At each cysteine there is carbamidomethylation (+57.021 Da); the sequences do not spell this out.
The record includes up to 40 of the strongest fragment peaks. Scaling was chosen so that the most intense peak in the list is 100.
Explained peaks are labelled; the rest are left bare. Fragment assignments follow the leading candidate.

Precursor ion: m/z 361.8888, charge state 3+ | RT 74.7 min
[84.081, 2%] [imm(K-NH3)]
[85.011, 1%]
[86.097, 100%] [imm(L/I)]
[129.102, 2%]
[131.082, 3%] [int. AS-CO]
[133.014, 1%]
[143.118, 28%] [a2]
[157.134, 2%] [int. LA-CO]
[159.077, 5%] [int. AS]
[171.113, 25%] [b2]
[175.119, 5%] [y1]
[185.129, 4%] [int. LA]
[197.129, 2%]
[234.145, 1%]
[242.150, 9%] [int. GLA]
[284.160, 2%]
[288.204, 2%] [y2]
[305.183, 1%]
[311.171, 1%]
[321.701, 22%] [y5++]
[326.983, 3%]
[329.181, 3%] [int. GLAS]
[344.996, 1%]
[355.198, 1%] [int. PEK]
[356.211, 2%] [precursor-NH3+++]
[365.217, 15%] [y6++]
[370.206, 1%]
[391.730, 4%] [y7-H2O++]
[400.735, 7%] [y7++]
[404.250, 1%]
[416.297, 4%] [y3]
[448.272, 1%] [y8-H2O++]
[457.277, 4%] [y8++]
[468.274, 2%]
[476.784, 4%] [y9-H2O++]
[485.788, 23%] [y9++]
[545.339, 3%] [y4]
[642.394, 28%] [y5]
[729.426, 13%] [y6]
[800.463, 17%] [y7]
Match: IGLASPEKIR
Chance of being right: 0.99
Calculated mass: 1082.6448 Da | Mass error: -0.2 ppm | Intensity explained: 94%

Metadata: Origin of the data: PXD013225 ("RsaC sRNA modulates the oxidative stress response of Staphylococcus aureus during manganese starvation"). The sample was sourced from Staphylococcus aureus. Sample details: material: cytoplasmic proteins; method: label-free nanoLC-MS/MS. Proteins were digested with trypsin.